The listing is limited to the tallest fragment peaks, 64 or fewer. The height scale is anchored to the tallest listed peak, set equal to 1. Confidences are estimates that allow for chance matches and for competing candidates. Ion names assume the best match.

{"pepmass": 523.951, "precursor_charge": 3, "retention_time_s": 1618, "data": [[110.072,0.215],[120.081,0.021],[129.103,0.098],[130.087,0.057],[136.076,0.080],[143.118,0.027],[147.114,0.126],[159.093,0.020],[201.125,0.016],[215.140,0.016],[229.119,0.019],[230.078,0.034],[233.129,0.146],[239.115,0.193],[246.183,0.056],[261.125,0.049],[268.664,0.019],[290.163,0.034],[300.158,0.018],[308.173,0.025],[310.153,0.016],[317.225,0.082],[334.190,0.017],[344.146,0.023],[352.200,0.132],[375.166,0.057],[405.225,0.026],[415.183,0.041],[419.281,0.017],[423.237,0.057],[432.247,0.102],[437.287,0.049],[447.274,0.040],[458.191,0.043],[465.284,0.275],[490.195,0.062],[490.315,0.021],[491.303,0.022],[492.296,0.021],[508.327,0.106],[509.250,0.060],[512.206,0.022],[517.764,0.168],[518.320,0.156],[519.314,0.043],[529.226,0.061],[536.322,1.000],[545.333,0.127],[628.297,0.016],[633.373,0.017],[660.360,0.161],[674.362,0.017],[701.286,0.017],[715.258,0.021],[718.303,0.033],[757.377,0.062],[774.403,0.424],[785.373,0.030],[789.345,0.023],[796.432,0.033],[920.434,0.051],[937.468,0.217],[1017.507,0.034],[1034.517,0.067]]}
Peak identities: {"y1": 147.11, "y2": 246.18, "y4": 432.25, "y5": 545.33, "y6": 660.36, "y7": 774.40, "y8": 937.47, "y9": 1034.52, "y9 2+": 517.76, "b2": 239.12, "b3": 352.20, "b4": 465.28, "b5": 536.32, "b5 2+": 268.66, "b6": 633.37, "b7": 796.43, "y1-H2O": 129.10, "y1-NH3": 130.09, "y7-NH3": 757.38, "y8-NH3": 920.43, "y9-NH3 2+": 509.25, "b3-H2O": 334.19, "b4-H2O": 447.27, "a4": 437.29, "a5": 508.33, "DL-CO internal": 201.13, "TL internal": 215.14, "DL internal": 229.12, "ND internal": 230.08, "PY-CO internal": 233.13, "PY internal": 261.13, "LDA internal": 300.16, "DLD internal": 344.15, "PYN internal": 375.17, "DLDA internal": 415.18, "NDLD internal": 458.19, "PYND internal": 490.20, "PYNDLD internal": 718.30, "H immonium": 110.07, "Y immonium": 136.08}
Proposed peptide: HTLLAPYNDLDAVK
Probability correct: 99%
Modifications: none | Molecular formula: C71H112N18O22 | Monoisotopic mass: 1568.8199 Da | Bonds covered: 11 of 13 | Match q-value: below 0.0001 | Protein: Glutamate-1-semialdehyde 2,1-aminomutase (hemL, A0A4P6HX69)

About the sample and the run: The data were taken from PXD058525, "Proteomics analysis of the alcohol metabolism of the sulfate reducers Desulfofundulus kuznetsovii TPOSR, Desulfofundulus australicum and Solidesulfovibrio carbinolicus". Sample conditions: material: cells; genotype: wild type; treatment: electron donor: methanol; dose: 20 mM; medium: sulfate basal medium with cobalt and vitamin B12; time: mid-exponential phase. The digesting enzyme was trypsin. Spectra were acquired by HCD fragmentation; the instrument was Orbitrap Exploris 480.